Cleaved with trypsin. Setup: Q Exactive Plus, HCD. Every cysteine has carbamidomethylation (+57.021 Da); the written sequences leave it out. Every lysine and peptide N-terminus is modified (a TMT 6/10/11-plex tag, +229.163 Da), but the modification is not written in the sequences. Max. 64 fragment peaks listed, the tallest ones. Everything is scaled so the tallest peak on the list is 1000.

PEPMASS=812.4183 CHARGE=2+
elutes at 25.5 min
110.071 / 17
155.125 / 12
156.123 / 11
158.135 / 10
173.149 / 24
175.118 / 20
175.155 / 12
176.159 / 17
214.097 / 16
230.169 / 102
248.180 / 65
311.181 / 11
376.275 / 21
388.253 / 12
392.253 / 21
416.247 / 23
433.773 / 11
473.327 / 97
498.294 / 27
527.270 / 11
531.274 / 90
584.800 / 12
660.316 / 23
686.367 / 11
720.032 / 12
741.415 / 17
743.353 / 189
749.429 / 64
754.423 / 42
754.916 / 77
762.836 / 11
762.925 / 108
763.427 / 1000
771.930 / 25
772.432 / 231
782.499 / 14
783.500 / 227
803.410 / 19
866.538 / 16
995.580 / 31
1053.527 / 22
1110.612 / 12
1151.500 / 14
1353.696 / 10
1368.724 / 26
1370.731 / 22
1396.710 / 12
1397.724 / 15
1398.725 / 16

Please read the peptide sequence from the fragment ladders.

The precursor is at m/z 812.4183, its charge is 2+, and its neutral mass is 1622.822 Da.

The y series is read from the C-terminus and starts from water plus a proton (19.018):
y1 376.275: +357.257 = K(+229.16)
y2 473.327: +97.052 = P
y? 783.500: +310.173 = a gap, left open
Whole peptide (MH+) minus the last y ion: 840.33 = a gap, left open

The b series is read from the N-terminus and starts from a proton (1.007):
b1 416.247: +415.240 = W with the terminal +229.16
b2 531.274: +115.027 = D
b3 660.316: +129.042 = E
b? 1151.500: +491.184 = a gap, left open
From the final b ion to the whole peptide (MH+ minus water): 454.32 = a gap that may be K(+229.16) + P (this step gives no order)

b 660.316 plus y 783.500 differs from the neutral mass plus two protons by 181.02 = T(+79.97)

What the steps support is WDET[Phospho]<gap 310.173>PK; they leave the rest open.

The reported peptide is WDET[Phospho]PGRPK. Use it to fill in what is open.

PGR weighs 310.175, for the gap of 310.173.
Total: 1622.822 Da calculated, 1622.822 Da from the precursor.

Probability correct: 0.99
Interpreted peaks: 376.275 -> y1 | 473.327 -> y2 | 783.500 -> y5 | 392.253 -> y5^2 | 416.247 -> b1 | 531.274 -> b2 | 660.316 -> b3 | 1151.500 -> b7 | 866.538 -> y6-H3PO4 | 433.773 -> y6-H3PO4^2 | 995.580 -> y7-H3PO4 | 498.294 -> y7-H3PO4^2 | 1110.612 -> y8-H3PO4 | 743.353 -> b4-H3PO4 | 1053.527 -> b7-H3PO4 | 527.270 -> b7-H3PO4^2 | 388.253 -> a1 | 763.427 -> parent-H3PO4^2 | 803.410 -> parent-H2O^2 | 311.181 -> internal-PGR | 230.169 -> intact tag